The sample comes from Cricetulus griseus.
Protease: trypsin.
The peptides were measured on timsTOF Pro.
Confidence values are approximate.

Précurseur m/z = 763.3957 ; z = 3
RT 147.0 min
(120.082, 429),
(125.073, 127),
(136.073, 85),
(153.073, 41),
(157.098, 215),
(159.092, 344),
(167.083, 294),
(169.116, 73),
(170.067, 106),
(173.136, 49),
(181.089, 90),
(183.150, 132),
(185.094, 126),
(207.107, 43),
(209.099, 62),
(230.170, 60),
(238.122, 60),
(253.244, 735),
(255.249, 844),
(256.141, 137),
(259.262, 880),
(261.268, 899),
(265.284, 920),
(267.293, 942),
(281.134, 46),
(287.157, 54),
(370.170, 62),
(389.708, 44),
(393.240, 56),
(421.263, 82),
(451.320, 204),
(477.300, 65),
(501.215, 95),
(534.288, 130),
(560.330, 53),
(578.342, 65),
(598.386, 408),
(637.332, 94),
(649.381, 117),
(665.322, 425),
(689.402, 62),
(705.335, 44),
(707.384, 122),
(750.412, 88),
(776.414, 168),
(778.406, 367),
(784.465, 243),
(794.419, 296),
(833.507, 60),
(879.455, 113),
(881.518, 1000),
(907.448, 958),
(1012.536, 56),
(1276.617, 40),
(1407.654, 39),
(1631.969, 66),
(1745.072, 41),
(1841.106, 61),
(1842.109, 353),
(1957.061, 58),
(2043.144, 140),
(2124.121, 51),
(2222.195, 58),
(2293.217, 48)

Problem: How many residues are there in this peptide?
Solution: It contains 14 residues.

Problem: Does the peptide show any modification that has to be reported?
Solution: Yes. Modification entry: a TMTpro tag on the N-terminus and a TMTpro tag on K14.

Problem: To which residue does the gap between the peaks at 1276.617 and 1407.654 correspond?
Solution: A gap of 131.037 fits methionine (M), residue mass 131.040.

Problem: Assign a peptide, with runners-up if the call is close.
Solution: (tmtpro)-DNMLEPSANMPWFK(tmtpro) [confident, 99%]

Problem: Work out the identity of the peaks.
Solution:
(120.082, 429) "imm F",
(125.073, 127) "unassigned",
(136.073, 85) "unassigned",
(153.073, 41) "unassigned",
(157.098, 215) "unassigned",
(159.092, 344) "imm W",
(167.083, 294) "unassigned",
(169.116, 73) "unassigned",
(170.067, 106) "unassigned",
(173.136, 49) "unassigned",
(181.089, 90) "unassigned",
(183.150, 132) "unassigned",
(185.094, 126) "unassigned",
(207.107, 43) "unassigned",
(209.099, 62) "unassigned",
(230.170, 60) "unassigned",
(238.122, 60) "unassigned",
(253.244, 735) "unassigned",
(255.249, 844) "unassigned",
(256.141, 137) "unassigned",
(259.262, 880) "unassigned",
(261.268, 899) "unassigned",
(265.284, 920) "unassigned",
(267.293, 942) "unassigned",
(281.134, 46) "unassigned",
(287.157, 54) "unassigned",
(370.170, 62) "int(PSAN)",
(389.708, 44) "unassigned",
(393.240, 56) "unassigned",
(421.263, 82) "unassigned",
(451.320, 204) "y1",
(477.300, 65) "unassigned",
(501.215, 95) "int(PSANM)",
(534.288, 130) "b2",
(560.330, 53) "unassigned",
(578.342, 65) "unassigned",
(598.386, 408) "y2",
(637.332, 94) "a3",
(649.381, 117) "unassigned",
(665.322, 425) "b3",
(689.402, 62) "unassigned",
(705.335, 44) "unassigned",
(707.384, 122) "unassigned",
(750.412, 88) "a4",
(776.414, 168) "unassigned",
(778.406, 367) "b4",
(784.465, 243) "y3",
(794.419, 296) "unassigned",
(833.507, 60) "unassigned",
(879.455, 113) "a5",
(881.518, 1000) "y4",
(907.448, 958) "b5",
(1012.536, 56) "unassigned",
(1276.617, 40) "b9",
(1407.654, 39) "b10",
(1631.969, 66) "unassigned",
(1745.072, 41) "unassigned",
(1841.106, 61) "unassigned",
(1842.109, 353) "unassigned",
(1957.061, 58) "unassigned",
(2043.144, 140) "unassigned",
(2124.121, 51) "unassigned",
(2222.195, 58) "unassigned",
(2293.217, 48) "unassigned"